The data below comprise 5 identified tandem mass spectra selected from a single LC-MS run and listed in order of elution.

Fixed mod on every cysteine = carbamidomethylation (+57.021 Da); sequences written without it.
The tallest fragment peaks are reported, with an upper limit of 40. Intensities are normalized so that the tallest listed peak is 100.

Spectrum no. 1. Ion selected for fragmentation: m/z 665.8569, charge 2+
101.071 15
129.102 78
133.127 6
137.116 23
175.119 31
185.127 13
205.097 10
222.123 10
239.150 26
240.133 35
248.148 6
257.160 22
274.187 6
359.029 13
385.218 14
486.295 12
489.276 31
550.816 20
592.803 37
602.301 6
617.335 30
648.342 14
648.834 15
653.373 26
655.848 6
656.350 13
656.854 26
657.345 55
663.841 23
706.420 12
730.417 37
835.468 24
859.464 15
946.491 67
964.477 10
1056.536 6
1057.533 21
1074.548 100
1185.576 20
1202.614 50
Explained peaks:
- 101.071: imm Q
- 175.119: y1
- 239.150: b2-H2O
- 240.133: b2-NH3
- 257.160: b2
- 274.187: y2
- 385.218: b3
- 489.276: y4
- 592.803: y10-H2O++
- 617.335: y5
- 656.854: parent-H2O++
- 657.345: parent-NH3++
- 730.417: y6
- 859.464: y7
- 946.491: y8
- 1056.536: y9-H2O
- 1057.533: b9
- 1074.548: y9
- 1185.576: y10-NH3
- 1202.614: y10
Sequence: KQQSELQSQVR
Confidence: very high
Lower-ranked matches: none close
PTMs: none; Molecular formula: C54H95N19O20; Matched intensity: 66%

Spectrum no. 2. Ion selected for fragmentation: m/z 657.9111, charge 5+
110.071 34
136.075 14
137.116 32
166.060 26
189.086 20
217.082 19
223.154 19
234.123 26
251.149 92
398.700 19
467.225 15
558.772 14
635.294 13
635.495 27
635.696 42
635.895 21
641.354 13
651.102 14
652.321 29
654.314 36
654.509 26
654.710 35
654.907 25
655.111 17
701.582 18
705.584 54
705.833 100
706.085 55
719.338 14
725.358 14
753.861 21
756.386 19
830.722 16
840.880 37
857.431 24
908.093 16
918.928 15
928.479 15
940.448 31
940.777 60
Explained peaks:
- 110.071: imm H
- 223.154: a2
- 251.149: b2
- 398.700: y8++
- 467.225: b4
- 635.294: y30^5
- 635.495: y30^5 13C
- 635.696: y30^5 13C2
- 635.895: y30^5 13C3
- 654.314: y6
- 654.509: parent-NH3^5
- 654.710: parent-NH3^5 13C
- 654.907: parent-NH3^5 13C2
- 655.111: parent-NH3^5 13C3
- 719.338: y14++
- 725.358: y7
- 753.861: b14++
- 830.722: b23+++
- 840.880: y16++
- 908.093: y26+++
- 940.448: y27+++
- 940.777: y27+++ 13C
Sequence: LHSEPGLEERAEGTVNEGRPESDAADHTGPK
Confidence: high
Lower-ranked matches: none close
PTMs: none; Molecular formula: C135H213N43O53; Matched intensity: 55%

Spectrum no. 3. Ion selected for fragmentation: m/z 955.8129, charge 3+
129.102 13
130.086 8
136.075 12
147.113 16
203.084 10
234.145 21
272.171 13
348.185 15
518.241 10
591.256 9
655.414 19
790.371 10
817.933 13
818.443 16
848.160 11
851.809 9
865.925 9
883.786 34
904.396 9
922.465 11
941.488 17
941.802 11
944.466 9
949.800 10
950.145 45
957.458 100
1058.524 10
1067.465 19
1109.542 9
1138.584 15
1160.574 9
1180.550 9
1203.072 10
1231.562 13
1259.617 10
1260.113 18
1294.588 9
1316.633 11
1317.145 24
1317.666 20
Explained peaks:
- 129.102: y1-H2O
- 130.086: y1-NH3
- 147.113: y1
- 234.145: y2
- 348.185: y3
- 591.256: b5
- 817.933: y15++
- 865.925: b15++
- 883.786: y24+++
- 922.465: b16++
- 949.800: parent-H2O+++
- 950.145: parent-NH3+++
- 1058.524: b19++
- 1203.072: b22++
- 1231.562: b11
- 1259.617: b23++
- 1260.113: b23++ 13C
- 1316.633: b24++
- 1317.145: b24++ 13C
Sequence: TDMSRPVELSDRETLLNSATTSLNSK
Confidence: high
Lower-ranked matches: none close
PTMs: none; Molecular formula: C117H201N35O46S; Matched intensity: 46%

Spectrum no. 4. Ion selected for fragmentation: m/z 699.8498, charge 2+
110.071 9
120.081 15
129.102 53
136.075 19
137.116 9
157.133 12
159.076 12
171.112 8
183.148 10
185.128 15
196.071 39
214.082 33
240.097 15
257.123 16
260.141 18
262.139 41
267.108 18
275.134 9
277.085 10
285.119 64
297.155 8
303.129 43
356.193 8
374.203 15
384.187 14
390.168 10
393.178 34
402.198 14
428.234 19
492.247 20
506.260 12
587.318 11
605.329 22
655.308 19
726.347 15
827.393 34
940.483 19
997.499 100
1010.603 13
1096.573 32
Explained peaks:
- 136.075: imm Y
- 159.076: int SA
- 171.112: int AV
- 214.082: b3-H2O
- 260.141: int MK
- 262.139: y2
- 275.134: a4
- 285.119: b4-H2O
- 303.129: b4
- 374.203: a5
- 384.187: b5-H2O
- 393.178: y3
- 402.198: b5
- 492.247: y4
- 655.308: y5
- 726.347: y6
- 827.393: y7
- 940.483: y8
- 997.499: y9
- 1096.573: y10
Sequence: GSSAVGLTAYVMKD
Confidence: very high
Lower-ranked matches: none close
PTMs: none; Molecular formula: C60H99N15O21S; Matched intensity: 64%

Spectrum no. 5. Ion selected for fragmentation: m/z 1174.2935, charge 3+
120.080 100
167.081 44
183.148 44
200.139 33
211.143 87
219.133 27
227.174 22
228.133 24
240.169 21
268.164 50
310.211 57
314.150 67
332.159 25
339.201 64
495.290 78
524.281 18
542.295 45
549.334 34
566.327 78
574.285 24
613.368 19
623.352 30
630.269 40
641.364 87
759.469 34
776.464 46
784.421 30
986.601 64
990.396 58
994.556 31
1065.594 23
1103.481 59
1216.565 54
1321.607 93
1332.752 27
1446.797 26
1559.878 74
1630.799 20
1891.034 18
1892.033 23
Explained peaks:
- 120.080: imm F
- 200.139: a2
- 219.133: y2
- 228.133: b2
- 268.164: int LPG
- 310.211: int PLV
- 314.150: int PSF-H2O
- 332.159: int PSF
- 339.201: int PGIA
- 495.290: b5
- 542.295: int PSFPL
- 549.334: int PGIAPL
- 566.327: b6
- 574.285: int PSEFL
- 641.364: int PSFPLV
- 776.464: b8
- 986.601: b10
- 1321.607: y14
- 1446.797: b14
- 1559.878: b15
- 1630.799: y17
- 1891.034: b18
- 1892.033: b18 13C
Sequence: NLPGIAPLPLPSEFLPSFPLVPESSSAASSGELLS
Confidence: high
Lower-ranked matches: none close
PTMs: none; Molecular formula: C162H254N36O51; Matched intensity: 64%

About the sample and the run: Biological source: Homo sapiens. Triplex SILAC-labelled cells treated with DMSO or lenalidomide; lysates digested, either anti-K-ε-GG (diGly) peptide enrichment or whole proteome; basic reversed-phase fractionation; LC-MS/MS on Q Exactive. The spectra were recorded with HCD fragmentation.